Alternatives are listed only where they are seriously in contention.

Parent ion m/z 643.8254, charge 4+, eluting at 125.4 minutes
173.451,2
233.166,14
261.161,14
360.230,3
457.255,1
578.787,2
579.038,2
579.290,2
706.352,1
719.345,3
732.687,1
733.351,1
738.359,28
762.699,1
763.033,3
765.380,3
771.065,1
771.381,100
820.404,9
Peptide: IFVGSNATGTELRHWSDMLANPR (confidence 60%)
Ions assigned:
| m/z | ion |
|---|---|
| 233.166 | a2 |
| 261.161 | b2 |
| 360.230 | b3 |
| 457.255 | y4 |
| 578.787 | y21++++ |
| 579.038 | y21++++ isotope |
| 579.290 | y21++++ 2nd isotope |
| 719.345 | y19+++ |
| 738.359 | y20+++ |
| 771.381 | y21+++ |
| 820.404 | y22+++ |

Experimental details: Source species: Mus musculus. Sample details: run type: fraction series; strain: C57BL/6; material: cerebellum; extract: synaptosome fraction; treatment: DSSO cross-linking; fraction: SCX fraction 19. Cleaved with trypsin. MS instrument: LTQ Orbitrap Elite | fragmentation: CID.